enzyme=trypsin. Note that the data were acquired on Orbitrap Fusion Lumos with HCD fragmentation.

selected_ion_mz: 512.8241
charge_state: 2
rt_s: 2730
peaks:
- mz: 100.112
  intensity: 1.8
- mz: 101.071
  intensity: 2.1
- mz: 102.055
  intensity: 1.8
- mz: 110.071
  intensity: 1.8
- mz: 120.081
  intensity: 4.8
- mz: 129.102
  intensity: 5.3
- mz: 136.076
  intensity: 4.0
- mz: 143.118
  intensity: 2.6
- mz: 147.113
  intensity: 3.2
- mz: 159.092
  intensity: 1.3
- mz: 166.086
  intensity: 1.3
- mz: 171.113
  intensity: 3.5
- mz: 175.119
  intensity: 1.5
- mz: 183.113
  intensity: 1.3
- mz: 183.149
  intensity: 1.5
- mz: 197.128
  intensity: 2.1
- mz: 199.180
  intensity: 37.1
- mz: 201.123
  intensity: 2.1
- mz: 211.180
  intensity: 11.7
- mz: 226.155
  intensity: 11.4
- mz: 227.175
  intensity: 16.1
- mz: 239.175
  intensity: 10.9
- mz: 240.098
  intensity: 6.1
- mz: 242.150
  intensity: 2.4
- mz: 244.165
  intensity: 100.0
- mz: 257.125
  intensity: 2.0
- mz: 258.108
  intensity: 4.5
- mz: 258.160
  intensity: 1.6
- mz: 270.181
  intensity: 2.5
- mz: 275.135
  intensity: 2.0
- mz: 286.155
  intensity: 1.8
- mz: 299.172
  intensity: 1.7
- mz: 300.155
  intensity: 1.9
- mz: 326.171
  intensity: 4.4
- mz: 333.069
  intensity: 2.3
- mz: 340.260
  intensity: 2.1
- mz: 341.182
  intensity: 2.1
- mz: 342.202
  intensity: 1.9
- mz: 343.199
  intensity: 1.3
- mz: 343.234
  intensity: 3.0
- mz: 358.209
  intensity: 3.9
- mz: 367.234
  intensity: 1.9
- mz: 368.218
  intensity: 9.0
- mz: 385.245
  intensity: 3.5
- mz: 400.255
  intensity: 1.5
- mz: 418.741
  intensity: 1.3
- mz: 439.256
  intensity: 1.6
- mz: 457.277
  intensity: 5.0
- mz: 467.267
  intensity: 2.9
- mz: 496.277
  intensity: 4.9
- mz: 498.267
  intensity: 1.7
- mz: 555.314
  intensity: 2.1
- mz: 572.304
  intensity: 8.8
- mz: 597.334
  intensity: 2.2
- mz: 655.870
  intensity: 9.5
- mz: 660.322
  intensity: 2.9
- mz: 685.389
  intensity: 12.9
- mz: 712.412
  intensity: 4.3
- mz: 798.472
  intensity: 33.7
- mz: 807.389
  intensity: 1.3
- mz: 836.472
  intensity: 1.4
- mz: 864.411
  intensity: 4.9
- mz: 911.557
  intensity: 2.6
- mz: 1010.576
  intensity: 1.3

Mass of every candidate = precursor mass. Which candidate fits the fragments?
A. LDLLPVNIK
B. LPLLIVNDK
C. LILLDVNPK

Candidate C.

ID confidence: 99%
Explained peaks:
129.102 y1-H2O
147.113 y1
199.180 a2
226.155 y2-H2O
227.175 b2
244.165 y2
340.260 b3
341.182 y3-NH3
342.202 internal-LLD
343.199 y6^2
358.209 y3
457.277 y4
572.304 y5
685.389 y6
798.472 y7
911.557 y8